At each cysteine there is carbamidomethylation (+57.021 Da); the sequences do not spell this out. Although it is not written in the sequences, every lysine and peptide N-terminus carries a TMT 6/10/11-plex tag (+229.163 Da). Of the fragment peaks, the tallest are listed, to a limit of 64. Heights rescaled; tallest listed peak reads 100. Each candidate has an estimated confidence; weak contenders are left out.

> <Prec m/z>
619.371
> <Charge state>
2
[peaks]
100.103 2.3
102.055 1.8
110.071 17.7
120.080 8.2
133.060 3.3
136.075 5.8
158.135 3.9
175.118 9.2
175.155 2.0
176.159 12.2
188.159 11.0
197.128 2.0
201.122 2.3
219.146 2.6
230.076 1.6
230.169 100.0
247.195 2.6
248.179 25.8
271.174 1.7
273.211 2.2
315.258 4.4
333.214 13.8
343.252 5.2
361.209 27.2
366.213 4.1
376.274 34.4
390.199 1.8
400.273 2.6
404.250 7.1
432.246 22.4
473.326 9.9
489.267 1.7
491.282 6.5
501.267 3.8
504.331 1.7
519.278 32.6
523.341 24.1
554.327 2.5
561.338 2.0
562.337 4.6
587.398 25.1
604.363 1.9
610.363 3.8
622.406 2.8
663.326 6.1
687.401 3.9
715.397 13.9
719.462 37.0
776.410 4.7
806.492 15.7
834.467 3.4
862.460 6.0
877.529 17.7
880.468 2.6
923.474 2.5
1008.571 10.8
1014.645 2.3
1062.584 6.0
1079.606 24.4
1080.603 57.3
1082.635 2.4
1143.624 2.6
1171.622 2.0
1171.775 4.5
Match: MASPVFK
Estimated confidence: very strong
Formula: C52[13C]8H98N10[15N]2O13S
Theoretical neutral mass: 1236.7306 Da
Cleavages seen: 6 of 6
From protein: BTB domain-containing protein (NEMVEDRAFT_v1g244343, A7SCQ0)
Residues the ladder does not order: none
Interpreted peaks: immonium F at 120.080; internal PV at 197.128; whole tag at 230.169; a1 at 333.214; b1 at 361.209; y1 at 376.274; a2 at 404.250; b2 at 432.246; a3 at 491.282; b3-H2O at 501.267; b3 at 519.278; y2 at 523.341; precursor-H2O^2 at 610.363; y3 at 622.406; a5 at 687.401; b5 at 715.397; y4 at 719.462; y5 at 806.492; a6 at 834.467; b6 at 862.460; y6 at 877.529

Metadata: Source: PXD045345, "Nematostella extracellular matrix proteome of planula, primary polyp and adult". Sample species: Nematostella vectensis. Experimental condition: material: decellularized mesoglea (extracellular matrix). The proteins underwent trypsin digestion. Mass spectrometer: Q Exactive.